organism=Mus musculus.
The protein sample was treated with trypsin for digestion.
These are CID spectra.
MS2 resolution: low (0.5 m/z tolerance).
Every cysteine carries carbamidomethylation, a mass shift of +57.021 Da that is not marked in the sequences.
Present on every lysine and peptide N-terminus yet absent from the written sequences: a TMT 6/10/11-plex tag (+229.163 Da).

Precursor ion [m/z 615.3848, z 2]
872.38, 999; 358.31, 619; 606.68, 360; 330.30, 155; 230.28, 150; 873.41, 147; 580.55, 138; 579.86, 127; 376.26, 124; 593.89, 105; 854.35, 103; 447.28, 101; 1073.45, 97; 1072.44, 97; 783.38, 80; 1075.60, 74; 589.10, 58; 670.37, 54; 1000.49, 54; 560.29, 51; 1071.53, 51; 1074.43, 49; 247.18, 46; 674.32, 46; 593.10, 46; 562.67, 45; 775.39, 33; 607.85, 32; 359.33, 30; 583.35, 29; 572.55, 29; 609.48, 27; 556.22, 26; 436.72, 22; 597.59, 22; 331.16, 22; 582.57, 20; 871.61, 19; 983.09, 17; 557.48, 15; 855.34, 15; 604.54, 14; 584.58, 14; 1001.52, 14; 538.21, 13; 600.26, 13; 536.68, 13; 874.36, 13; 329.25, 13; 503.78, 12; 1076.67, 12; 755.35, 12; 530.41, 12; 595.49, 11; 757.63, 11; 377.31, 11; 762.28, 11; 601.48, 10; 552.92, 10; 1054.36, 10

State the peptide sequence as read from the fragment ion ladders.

Neutral mass 1228.755 Da (precursor m/z 615.3848, 2+).

y ions: C-terminus first, starting mass water plus a proton (19.018):
y1 376.26: +357.24 = K(+229.16)
y2 447.28: +71.02 = A
y3 560.29: +113.01 = L/I
y4 674.32: +114.03 = N
y5 775.39: +101.07 = T
y6 872.38: +96.99 = P
Last y ion to whole peptide (MH+): 357.38 = Q with the terminal +229.16

Take a proton (1.007) as the start and read the b series from the N-terminus:
b? 556.22: +555.21 = possibly Y + Y, after taking off the terminal +229.16
b? 670.37: +114.15 = N
b? 783.38: +113.01 = L/I
b? 854.35: +70.97 = A
MH+ minus water minus the last b ion: 357.40 = K(+229.16)

Calculated mass 1228.755 Da; matched peptide QPTNLAK. The mass differences alone cannot distinguish L from I.

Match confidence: near certain, 99%
Interpreted peaks: 376.26: y1, 447.28: y2, 560.29: y3, 674.32: y4, 775.39: y5, 872.38: y6, 436.72: y6++, 556.22: b3, 670.37: b4, 783.38: b5, 854.35: b6, 330.30: a1, 358.31: b1 or y1-H2O, 606.68: prec-H2O++, 377.31: y1 13C, 855.34: b6 13C, 873.41: y6 13C